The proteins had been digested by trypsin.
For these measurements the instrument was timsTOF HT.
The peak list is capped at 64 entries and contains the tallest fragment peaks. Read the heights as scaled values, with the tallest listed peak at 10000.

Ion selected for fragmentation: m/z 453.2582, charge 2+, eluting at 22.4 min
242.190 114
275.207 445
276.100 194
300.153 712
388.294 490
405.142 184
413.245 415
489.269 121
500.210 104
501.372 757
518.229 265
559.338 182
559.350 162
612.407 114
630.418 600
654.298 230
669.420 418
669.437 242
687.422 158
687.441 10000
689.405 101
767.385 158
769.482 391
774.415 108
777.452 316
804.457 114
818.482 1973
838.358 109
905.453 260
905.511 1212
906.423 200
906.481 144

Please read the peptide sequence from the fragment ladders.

Charge 2+ and m/z 453.2582 put the neutral mass of the precursor at 904.502 Da.

y series read C-terminus first; origin at water plus a proton (19.018):
y2 275.207: +256.189 = maybe K + K
y3 388.294: +113.087 = L/I
y4 501.372: +113.078 = L/I
y5 630.418: +129.046 = E
y6 687.441: +57.023 = G
y7 818.482: +131.041 = M
Remainder from the last y ion to MH+: 87.03 = S

The b-ion series, read from the N-terminus, with a start of 1.007 (one proton):
b(n) 276.100: +275.093 = a gap (could be M(+15.99) + Q, in either order)
b(n) 405.142: +129.042 = E
b(n) 518.229: +113.087 = L/I
End of the b ladder to MH+ - H2O: 369.27 = unidentified residues

What the steps support is SMGELL{256.189}; they leave the rest open. L = Leu or Ile.

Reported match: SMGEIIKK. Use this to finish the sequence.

256.189: KK, 256.190 by calculation
Total: 904.505 Da calculated, 904.502 Da from the precursor.

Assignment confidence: secure
Interpreted peaks: y2 at 275.21, b3 at 276.10, GEI internal at 300.15, y3 at 388.29, b4 at 405.14, b5-H2O at 500.21, y4 at 501.37, b5 at 518.23, y5-H2O at 612.41, y5 at 630.42, y6-H2O at 669.44, y6 at 687.44, y7 at 818.48, p at 905.51